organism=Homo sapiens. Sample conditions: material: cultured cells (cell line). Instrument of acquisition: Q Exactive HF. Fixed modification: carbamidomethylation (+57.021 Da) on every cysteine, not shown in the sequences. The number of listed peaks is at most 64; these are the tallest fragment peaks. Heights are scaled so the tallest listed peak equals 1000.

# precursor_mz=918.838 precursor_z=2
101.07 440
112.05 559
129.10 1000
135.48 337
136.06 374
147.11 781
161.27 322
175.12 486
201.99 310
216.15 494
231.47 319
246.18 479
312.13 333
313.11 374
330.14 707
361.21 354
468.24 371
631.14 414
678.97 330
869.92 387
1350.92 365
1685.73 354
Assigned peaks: none
Ranking: unassigned
Measured neutral mass: 1835.661 Da